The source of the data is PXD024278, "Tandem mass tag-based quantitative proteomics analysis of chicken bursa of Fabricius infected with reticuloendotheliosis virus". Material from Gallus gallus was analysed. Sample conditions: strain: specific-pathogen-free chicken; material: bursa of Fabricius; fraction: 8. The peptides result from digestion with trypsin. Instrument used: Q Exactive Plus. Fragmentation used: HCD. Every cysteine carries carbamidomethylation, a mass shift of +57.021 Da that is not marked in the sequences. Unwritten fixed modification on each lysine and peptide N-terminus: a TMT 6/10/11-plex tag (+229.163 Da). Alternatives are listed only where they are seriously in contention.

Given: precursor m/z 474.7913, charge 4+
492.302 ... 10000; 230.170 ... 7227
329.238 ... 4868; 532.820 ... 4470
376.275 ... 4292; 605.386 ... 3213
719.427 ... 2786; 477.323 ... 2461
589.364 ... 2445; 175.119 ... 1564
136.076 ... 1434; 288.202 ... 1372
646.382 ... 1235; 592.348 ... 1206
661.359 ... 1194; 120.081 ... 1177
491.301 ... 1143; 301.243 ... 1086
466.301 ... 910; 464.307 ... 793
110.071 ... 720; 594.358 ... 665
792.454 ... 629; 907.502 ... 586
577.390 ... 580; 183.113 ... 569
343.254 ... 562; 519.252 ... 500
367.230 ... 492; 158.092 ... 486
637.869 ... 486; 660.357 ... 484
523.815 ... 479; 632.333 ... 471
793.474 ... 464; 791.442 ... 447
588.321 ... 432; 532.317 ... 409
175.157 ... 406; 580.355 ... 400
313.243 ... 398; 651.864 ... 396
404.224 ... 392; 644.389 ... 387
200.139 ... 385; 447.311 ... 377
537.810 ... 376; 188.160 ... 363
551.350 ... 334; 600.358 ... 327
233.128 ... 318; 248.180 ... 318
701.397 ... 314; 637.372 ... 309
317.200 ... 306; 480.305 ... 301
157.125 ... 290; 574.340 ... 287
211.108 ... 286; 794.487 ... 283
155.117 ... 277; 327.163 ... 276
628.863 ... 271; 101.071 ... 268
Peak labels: 376.275: y1 +K; 477.323: y2 +T; 592.348: y3 +D; 532.820: y5^2 +DK; 589.364: y6^2 +L; 646.382: y7^2 +N; 329.238: b1 +V; 492.302: b2 +Y; 605.386: b3 +I; 719.427: b4 +N; 574.340: y3-H2O; 466.301: y4-H2O^2; 523.815: y5-H2O^2; 580.355: y6-H2O^2; 637.869: y7-NH3^2; 644.389: b7-NH3^2; 301.243: a1; 464.307: a2; 577.390: a3; 588.321: int DKD; 701.397: int LDKD; 136.076: immonium Y; 230.170: intact tag
Top hit: VYINLDKDTK [0.99]
Mods: only the fixed ones
Precursor error: +1.3 ppm
Matched intensity: 71%
Backbone bonds with an ion: 8 of 9
Measured neutral mass: 1895.136 Da
Order taken from the database: D6-K7